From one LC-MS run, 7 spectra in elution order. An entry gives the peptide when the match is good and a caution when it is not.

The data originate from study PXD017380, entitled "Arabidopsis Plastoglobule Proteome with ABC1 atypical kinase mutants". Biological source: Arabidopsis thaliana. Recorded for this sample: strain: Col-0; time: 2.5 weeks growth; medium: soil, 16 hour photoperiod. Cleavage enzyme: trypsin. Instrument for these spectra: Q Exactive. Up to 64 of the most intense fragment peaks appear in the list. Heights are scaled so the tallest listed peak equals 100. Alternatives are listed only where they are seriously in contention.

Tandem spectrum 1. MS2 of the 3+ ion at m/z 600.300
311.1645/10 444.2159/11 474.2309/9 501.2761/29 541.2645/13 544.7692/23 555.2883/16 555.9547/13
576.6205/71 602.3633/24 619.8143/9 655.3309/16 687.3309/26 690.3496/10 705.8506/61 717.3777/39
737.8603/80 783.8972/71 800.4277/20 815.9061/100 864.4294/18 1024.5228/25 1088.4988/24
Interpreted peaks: int(PGVTAD) 541.2645, y10^2 544.7692, y17^3 576.6205, y6 602.3633, y13-CH4SO^2 655.3309, y13^2 687.3309, y7 717.3777, y14^2 737.8603, y16-CH4SO^2 783.8972, y8-CH4SO 800.4277, y16^2 815.9061, y8 864.4294, y10-CH4SO 1024.5228, y10 1088.4988
First choice: APGVTADVSHM[Oxidation]DTGAVVR - 85%
Molecular formula: C74H123N23O27S
Monoisotopic mass: 1797.8679 Da
Matched intensity: 77%
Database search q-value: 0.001
Observed mass: 1797.878 Da

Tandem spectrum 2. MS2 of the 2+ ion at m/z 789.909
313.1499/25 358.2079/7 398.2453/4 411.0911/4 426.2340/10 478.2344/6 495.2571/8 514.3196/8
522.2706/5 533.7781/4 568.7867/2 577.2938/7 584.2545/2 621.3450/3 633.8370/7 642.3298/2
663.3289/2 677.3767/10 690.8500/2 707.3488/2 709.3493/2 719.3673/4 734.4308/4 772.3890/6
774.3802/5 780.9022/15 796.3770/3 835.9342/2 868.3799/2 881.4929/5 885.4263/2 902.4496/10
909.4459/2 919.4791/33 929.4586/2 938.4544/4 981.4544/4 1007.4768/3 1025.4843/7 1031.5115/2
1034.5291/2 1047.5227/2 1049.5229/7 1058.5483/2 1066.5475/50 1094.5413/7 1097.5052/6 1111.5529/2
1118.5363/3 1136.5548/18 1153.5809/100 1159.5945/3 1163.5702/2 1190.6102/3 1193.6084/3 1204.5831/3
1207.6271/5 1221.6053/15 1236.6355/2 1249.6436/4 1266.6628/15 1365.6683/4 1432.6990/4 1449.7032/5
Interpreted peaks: b3 313.1499, y3 358.2079, b4 426.2340, b5-H2O 495.2571, y8^2 533.7781, y9-NH3^2 568.7867, y9^2 577.2938, y10^2 633.8370, b6-H2O 642.3298, y5 677.3767, y11^2 690.8500, y12^2 719.3673, precursor-H2O^2 780.9022, b8 902.4496, y7 919.4791, y8-NH3 1049.5229, y8 1066.5475, y9-NH3 1136.5548, y9 1153.5809, a10 1193.6084, b10-NH3 1204.5831, b10 1221.6053, y10-NH3 1249.6436, y10 1266.6628, b12 1432.6990
First choice: [Formyl]-IGNLSFQNYRPNK - 90%
Molecular formula: C70H107N21O21
Monoisotopic mass: 1577.7950 Da
Matched intensity: 72%
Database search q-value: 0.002
Observed mass: 1577.803 Da

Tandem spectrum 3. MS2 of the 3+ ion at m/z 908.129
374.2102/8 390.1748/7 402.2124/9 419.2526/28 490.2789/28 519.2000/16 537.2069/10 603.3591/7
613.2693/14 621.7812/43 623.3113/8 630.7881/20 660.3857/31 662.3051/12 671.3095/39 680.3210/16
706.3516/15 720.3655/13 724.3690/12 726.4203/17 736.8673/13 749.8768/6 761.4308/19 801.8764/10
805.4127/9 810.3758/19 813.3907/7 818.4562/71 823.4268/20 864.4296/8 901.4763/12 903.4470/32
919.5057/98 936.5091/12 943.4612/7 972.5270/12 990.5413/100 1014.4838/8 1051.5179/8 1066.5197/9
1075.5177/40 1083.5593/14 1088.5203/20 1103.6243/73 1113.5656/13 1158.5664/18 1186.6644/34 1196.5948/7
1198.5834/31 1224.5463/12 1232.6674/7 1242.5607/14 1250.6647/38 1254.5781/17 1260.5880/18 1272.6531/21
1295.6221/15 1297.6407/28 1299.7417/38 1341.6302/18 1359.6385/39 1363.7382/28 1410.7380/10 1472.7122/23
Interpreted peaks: int(IM[Oxidation]L) 374.2102, y3-NH3 402.2124, y4 490.2789, b4-H2O 519.2000, b4 537.2069, y5 603.3591, b11-H2O^2 621.7812, b11^2 630.7881, y6 660.3857, b12-H2O^2 671.3095, b12^2 680.3210, b13^2 736.8673, y7 761.4308, b14-NH3^2 801.8764, b14^2 810.3758, y8 818.4562, y9 919.5057, y10-H2O 972.5270, y10 990.5413, b20-H2O^2 1051.5179, y11 1103.6243, y12-CH4SO 1186.6644, y12-H2O 1232.6674, b11-H2O 1242.5607, y12 1250.6647, y13-CH4SO 1299.7417, b12-H2O 1341.6302, b12 1359.6385, y13 1363.7382, b13 1472.7122
First choice: EMLM[Dioxidation]PKDPNATVIM[Oxidation]LATGTGIAPFR - 85% / EM[Dioxidation]LMPKDPNATVIM[Oxidation]LATGTGIAPFR - 5%
Too few site-determining ions to place the modification firmly.
Molecular formula: C118H196N30O37S3
Monoisotopic mass: 2721.3540 Da
Matched intensity: 63%
Observed mass: 2721.365 Da

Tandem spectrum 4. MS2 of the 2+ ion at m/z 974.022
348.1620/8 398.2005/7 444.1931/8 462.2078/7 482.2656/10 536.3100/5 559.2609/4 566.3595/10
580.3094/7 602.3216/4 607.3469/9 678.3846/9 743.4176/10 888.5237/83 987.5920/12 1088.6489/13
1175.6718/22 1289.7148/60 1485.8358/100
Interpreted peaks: b3 348.1620, b4-H2O 444.1931, b4 462.2078, int(PIAAE) 482.2656, y4 536.3100, b5 559.2609, y5 607.3469, y6 678.3846, y14^2 743.4176, y8 888.5237, y9 987.5920, y10 1088.6489, y11 1175.6718, y12 1289.7148, y14 1485.8358
First choice: M[Oxidation]ISNPVNSTVPIAAEIFK - 99%
Molecular formula: C87H143N21O27S
Monoisotopic mass: 1946.0183 Da
Matched intensity: 93%
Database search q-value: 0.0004
Observed mass: 1946.029 Da

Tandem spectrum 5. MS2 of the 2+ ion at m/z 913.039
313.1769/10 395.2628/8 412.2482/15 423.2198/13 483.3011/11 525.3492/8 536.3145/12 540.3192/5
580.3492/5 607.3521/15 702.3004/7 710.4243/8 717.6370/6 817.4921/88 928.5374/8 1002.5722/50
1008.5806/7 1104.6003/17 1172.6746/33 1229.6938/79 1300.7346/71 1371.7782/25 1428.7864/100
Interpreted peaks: b6 525.3492, y4 536.3145, y5 607.3521, b9 710.4243, y7 817.4921, y8-NH3 928.5374, y9 1002.5722, b12 1008.5806, y11 1172.6746, y12 1229.6938, y13 1300.7346, y14 1371.7782, y15 1428.7864
First choice: VAILGAAGGIGQPLALLM[Dioxidation]K - 85%
Molecular formula: C82H145N21O23S
Monoisotopic mass: 1824.0543 Da
Matched intensity: 84%
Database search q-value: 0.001
Observed mass: 1824.063 Da

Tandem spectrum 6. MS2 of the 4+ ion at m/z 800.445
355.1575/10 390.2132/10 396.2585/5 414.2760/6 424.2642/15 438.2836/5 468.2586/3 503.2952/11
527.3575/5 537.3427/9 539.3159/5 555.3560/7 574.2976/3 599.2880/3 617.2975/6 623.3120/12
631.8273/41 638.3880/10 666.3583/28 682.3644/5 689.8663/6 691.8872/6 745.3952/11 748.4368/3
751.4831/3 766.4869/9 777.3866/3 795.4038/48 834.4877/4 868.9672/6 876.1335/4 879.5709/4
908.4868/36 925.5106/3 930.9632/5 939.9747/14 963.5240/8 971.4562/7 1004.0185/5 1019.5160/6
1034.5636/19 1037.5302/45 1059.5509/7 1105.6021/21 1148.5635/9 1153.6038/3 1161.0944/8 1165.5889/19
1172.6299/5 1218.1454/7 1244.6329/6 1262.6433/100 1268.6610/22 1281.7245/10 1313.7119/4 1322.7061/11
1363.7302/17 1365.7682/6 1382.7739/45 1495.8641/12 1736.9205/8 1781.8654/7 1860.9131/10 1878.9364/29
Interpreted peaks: y3 390.2132, y4 503.2952, a6 527.3575, b6-H2O 537.3427, b6 555.3560, y9-H2O^2 574.2976, int(PPSSFT) 617.2975, y10-NH3^2 623.3120, y10^2 631.8273, int(PLLSQV) 638.3880, y5 666.3583, y19^3 745.3952, y6-H2O 777.3866, y6 795.4038, y7 908.4868, y16-H2O^2 930.9632, y16^2 939.9747, y17^2 1004.0185, y8-H2O 1019.5160, y8 1037.5302, y9-NH3 1148.5635, y20^2 1161.0944, y9 1165.5889, y10-H2O 1244.6329, y10 1262.6433, y23-H2O^2 1313.7119, y23^2 1322.7061, y15 1781.8654, y16-H2O 1860.9131, y16 1878.9364
First choice: AGVTILPLLSQVKPPSSFTPQEIEYLTNR - 99%
Molecular formula: C146H236N36O44
Monoisotopic mass: 3197.7336 Da
Matched intensity: 63%
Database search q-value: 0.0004
Observed mass: 3197.751 Da

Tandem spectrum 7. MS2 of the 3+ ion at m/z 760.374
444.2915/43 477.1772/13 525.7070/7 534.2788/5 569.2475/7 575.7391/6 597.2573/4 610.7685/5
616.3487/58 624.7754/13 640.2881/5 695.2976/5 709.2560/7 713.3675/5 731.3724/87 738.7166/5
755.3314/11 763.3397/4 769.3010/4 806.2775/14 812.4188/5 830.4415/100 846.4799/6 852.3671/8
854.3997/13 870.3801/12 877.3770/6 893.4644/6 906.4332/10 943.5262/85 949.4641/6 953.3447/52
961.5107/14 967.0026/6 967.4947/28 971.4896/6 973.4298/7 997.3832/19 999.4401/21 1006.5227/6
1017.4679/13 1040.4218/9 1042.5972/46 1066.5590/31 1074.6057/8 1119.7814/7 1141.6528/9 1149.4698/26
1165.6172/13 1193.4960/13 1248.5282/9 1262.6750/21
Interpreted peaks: y4 444.2915, y6 616.3487, b5 640.2881, y7 755.3314, b7-H2O 852.3671, y8 854.3997, b7 870.3801, y9-H2O 949.4641, y9 967.4947, b8-H2O 999.4401, b8 1017.4679, y10 1066.5590, y11 1165.6172, y12 1262.6750
First choice: M[Oxidation]PTFFETFPVVLVDGDGIVR, carrying an aluminium ion in place of three protons (+23.958 Da) at an undetermined site - 80% / MP[Oxidation]TFFETFPVVLVDGDGIVR + an aluminium ion in place of three protons (+23.958 Da) (site open) - 10%
Too few site-determining ions to place the modification firmly.
From protein: Photosystem II CP47 reaction center protein (psbB, P56777)
Location: 359-378
Species: Arabidopsis thaliana
Observed mass: 2278.100 Da